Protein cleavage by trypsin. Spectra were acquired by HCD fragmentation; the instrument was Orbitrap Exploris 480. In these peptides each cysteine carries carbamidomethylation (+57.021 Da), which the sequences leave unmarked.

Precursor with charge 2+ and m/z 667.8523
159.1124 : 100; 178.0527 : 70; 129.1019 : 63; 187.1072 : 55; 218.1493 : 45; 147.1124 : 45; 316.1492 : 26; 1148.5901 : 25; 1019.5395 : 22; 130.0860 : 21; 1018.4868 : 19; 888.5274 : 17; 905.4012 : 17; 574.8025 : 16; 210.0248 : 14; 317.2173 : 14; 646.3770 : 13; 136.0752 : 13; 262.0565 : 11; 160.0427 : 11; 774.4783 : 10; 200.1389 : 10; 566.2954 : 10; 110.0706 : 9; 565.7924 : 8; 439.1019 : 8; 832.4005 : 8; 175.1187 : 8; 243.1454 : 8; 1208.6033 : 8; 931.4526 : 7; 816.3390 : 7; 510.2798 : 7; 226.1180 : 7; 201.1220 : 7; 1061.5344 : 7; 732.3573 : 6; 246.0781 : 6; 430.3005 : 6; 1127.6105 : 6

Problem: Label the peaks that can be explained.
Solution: 147.1124: y1 | 218.1493: y2 | 317.2173: y3 | 430.3005: y4 | 646.3770: y6 | 774.4783: y7 | 510.2798: y9^2 | 1148.5901: y10 | 574.8025: y10^2 | 187.1072: b2 | 316.1492: b3 | 905.4012: b8 | 1018.4868: b9 | 129.1019: y1-H2O | 130.0860: y1-NH3 | 200.1389: y2-H2O | 201.1220: y2-NH3 | 565.7924: y10-H2O^2 | 159.1124: a2 | 243.1454: internal NK | 566.2954: y10-H2O^2 13C

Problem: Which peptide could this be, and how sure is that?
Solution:
  SVEMNKSEIVAK	0.99

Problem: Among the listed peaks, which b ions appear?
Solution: b2, b3, b8 and b9.

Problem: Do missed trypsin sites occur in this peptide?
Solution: 1 missed: after K6.

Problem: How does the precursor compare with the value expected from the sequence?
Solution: Using the theoretical m/z of 667.8529, one obtains an error of -0.8 ppm.

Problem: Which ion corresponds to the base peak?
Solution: m/z 159.1124 is identified as a2, representing the first 2 residues (SV), charge 1+, minus CO.